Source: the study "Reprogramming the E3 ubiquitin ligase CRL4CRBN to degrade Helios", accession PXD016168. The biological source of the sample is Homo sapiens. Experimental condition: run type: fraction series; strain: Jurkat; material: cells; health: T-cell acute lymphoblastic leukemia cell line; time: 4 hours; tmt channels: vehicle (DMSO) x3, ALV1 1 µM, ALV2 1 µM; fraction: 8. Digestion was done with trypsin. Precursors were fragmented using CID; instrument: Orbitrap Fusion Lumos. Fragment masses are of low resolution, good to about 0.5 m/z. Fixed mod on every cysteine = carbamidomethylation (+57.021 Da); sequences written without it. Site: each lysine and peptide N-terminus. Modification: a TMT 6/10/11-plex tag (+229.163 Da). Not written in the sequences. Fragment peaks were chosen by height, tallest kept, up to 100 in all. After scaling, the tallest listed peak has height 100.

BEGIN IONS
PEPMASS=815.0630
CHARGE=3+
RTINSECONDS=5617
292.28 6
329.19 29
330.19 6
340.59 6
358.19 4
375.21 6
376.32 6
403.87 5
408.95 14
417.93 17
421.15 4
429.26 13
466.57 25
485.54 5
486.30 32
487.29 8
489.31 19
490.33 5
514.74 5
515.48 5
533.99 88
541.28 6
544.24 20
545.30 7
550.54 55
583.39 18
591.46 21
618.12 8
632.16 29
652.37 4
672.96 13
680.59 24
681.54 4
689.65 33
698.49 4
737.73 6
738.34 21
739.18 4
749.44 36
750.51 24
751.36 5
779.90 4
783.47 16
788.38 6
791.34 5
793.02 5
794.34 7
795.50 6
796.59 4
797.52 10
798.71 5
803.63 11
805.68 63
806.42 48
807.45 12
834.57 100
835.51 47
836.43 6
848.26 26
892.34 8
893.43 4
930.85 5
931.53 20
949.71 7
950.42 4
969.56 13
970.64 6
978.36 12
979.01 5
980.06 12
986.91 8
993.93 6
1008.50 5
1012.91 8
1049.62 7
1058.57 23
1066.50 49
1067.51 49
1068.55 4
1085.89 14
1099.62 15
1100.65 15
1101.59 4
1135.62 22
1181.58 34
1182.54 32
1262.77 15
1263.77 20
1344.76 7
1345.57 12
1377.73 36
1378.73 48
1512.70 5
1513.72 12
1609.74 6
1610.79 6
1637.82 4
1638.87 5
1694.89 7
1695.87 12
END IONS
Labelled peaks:
834.57 b8
533.99 y9²⁺
805.68 y14²⁺
550.54 b11²⁺
1066.50 y9
806.42 y7
835.51 b8+i
749.44 y6
1377.73 b13
1181.58 y10
689.65 b13²⁺
486.30 b4
329.19 y3
632.16 b12²⁺
848.26 b16²⁺
680.59 b13-H2O²⁺ or b6
591.46 y10²⁺
738.34 b14²⁺
931.53 b9
489.31 y4
583.39 b5
417.93 b8²⁺
1262.77 b12
1099.62 b11
429.26 b3
672.96 y11²⁺
969.56 y8
807.45 y7+i
978.36 b18²⁺
487.29 b4+i
1694.89 b16
1344.76 y11
970.64 y8+i
788.38 y7-H2O
375.21 y6²⁺
1610.79 y14+i
1609.74 y14
1512.70 y13
490.33 y4+i
403.87 y7²⁺
358.19 b2
652.37 y5
1637.82 b15
Hits:
1. AGAGPPPGPPAYDPYGPYCPGR	99%
Mods: only the fixed ones; Chemical formula: C109[13C]4H160N27[15N]O31S; Share of listed intensity explained: 63%; Taxon: Homo sapiens; Measured neutral mass: 2442.167 Da